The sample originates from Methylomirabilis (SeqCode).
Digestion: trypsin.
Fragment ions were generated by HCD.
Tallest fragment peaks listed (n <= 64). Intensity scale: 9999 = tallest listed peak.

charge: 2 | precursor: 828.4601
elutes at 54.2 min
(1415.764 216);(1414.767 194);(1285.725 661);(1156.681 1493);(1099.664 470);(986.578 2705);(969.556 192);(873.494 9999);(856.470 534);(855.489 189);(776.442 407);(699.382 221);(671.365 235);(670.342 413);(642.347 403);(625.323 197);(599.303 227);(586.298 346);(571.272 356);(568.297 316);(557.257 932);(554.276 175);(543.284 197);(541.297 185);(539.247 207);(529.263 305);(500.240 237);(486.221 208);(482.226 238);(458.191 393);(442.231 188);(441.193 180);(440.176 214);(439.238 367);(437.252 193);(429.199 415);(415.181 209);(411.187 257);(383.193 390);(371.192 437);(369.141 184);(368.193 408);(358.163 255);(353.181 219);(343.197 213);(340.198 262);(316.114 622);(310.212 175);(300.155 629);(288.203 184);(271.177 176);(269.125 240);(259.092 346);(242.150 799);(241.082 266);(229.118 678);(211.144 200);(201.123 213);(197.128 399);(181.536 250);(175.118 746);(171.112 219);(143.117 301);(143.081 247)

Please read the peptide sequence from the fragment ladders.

Precursor m/z 828.4601 at 2+ works out to 1654.906 Da neutral mass.

For the y series, read from the C-terminus and start from water plus a proton (19.018):
y1 175.118: +156.100 = R
y2 288.203: +113.085 = L/I
y? 776.442: +488.239 = an unresolved gap
y? 873.494: +97.052 = P
y? 986.578: +113.084 = L/I
y? 1099.664: +113.086 = L/I
y? 1156.681: +57.017 = G
y? 1285.725: +129.044 = E
y? 1414.767: +129.042 = E
Step from the last y ion to MH+: 241.15 = perhaps L/I + Q (order unknown)

b series, N-terminal end first, starting from the mass of a proton (1.007):
b2 143.081: +142.074 = maybe A + A
b3 242.150: +99.069 = V
b4 371.192: +129.042 = E
b5 500.240: +129.048 = E
b6 557.257: +57.017 = G
b7 670.342: +113.085 = L/I

Combined: {142.074}VEEGLLP{488.239}LR. These steps give only the mass of each gap. I and L are not distinguished.

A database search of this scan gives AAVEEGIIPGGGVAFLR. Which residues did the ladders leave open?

142.074: AA, 142.074 by calculation
488.239: GGGVAF, 488.238 by calculation
Peptide mass: 1654.904 Da (calculated).

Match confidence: 0.99
Peak assignments: 175.118: y(1) +R; 288.203: y(2) +L; 776.442: y(8); 873.494: y(9) +P; 437.252: y(9)++; 986.578: y(10) +I; 1099.664: y(11) +I; 1156.681: y(12) +G; 1285.725: y(13) +E; 1414.767: y(14) +E; 143.081: b(2) +AA; 242.150: b(3) +V; 371.192: b(4) +E; 500.240: b(5) +E; 557.257: b(6) +G; 670.342: b(7) +I; 271.177: y(2)-NH3; 856.470: y(9)-NH3; 969.556: y(10)-NH3; 699.382: y(14)-NH3++; 353.181: b(4)-H2O; 482.226: b(5)-H2O; 539.247: b(6)-H2O; 343.197: a(4); 529.263: a(6); 642.347: a(7); 143.117: internal AV-CO; 171.112: internal AV; 201.123: internal VE-CO; 211.144: internal IP; 229.118: internal VE; 241.082: internal EE-H2O; 259.092: internal EE; 269.125: internal PGGG; 300.155: internal AVE; 316.114: internal EEG; 358.163: internal VEE; 368.193: internal PGGGV; 415.181: internal VEEG; 429.199: internal AVEE; 1415.764: y(14) iso1